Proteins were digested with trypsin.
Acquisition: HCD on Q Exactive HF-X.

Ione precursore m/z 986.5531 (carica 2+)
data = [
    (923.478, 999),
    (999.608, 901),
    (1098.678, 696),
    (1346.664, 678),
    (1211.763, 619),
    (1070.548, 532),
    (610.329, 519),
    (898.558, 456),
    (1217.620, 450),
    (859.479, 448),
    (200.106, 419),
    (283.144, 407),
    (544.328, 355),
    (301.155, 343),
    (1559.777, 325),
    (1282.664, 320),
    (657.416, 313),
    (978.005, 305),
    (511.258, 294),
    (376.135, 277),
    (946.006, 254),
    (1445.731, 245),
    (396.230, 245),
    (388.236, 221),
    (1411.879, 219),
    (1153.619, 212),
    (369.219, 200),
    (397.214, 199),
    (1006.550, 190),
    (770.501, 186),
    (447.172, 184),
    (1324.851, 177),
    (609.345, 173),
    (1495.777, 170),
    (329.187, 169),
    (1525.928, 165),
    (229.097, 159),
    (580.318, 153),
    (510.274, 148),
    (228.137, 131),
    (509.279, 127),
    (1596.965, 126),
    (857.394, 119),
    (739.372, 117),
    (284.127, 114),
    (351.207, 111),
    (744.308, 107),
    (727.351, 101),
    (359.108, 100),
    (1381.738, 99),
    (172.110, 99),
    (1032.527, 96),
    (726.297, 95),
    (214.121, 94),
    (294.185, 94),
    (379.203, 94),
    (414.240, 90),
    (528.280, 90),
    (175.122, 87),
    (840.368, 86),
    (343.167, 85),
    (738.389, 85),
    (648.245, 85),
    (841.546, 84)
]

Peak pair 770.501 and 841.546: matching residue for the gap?
gap=71.045; residue=alanine (A); residue mass=71.037

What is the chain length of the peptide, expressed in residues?
It has 19 residues.

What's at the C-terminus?
Arginine, written R.

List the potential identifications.
* NNM(ox)ANSLLVTGAILGVNVR (firm)

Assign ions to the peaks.
y1 175.122; b2 229.097; int(VTGA) 329.187; b3-NH3 359.108; b3 376.135; y3 388.236; b4 447.172; y5 544.328; b6 648.245; y6 657.416; b7-NH3 744.308; y7 770.501; y8 841.546; b8-NH3 857.394; y9 898.558; y10 999.608; y11 1098.678; y12 1211.763; y13 1324.851; y14 1411.879; y15 1525.928; y16 1596.965

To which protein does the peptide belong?
Ornithine carbamoyltransferase (argF, A0AAW8R9Z6, Carnobacterium divergens), residues 167 to 185; the same sequence is also encoded elsewhere (other genes: 1).

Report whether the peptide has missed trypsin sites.
None were missed.